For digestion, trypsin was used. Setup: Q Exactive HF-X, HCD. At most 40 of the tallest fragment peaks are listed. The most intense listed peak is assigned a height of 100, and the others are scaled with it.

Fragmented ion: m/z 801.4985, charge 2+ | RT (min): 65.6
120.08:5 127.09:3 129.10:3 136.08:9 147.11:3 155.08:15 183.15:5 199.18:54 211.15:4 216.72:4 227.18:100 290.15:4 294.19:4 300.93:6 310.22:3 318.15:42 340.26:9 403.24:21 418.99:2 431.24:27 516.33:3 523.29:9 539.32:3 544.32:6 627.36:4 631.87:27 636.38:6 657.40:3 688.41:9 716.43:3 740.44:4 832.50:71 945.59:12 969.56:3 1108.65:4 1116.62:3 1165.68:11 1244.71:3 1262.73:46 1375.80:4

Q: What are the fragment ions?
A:
- 147.11: y1+ +K
- 294.19: y2+ +F
- 523.29: y4+ +TQ
- 636.38: y5+ +L
- 832.50: y7+ +PV
- 945.59: y8+ +L
- 1108.65: y9+ +Y
- 1165.68: y10+ +G
- 1262.73: y11+ +P
- 631.87: y11++
- 688.41: y12++ +L
- 227.18: b2+ +II
- 340.26: b3+ +L
- 657.40: b6+ +PGY
- 129.10: y1-H2O+
- 1244.71: y11-H2O+
- 199.18: a2+
- 127.09: PG-CO internal
- 155.08: PG internal
- 183.15: LP-CO internal
- 211.15: LP internal
- 310.22: LPV internal
- 318.15: PGY internal
- 431.24: LPGY internal
- 539.32: PVLTQ internal
- 627.36: PGYLPV internal
- 120.08: Imm-F
- 136.08: Imm-Y

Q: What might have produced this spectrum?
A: IILPGYLPVLTQFK
Reliability: confident
Other candidates: nothing close

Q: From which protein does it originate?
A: ATP-dependent helicase (CNY62_12670, A0A291C135, Brochothrix thermosphacta), residues 759 to 772 (shared; other genes: 1).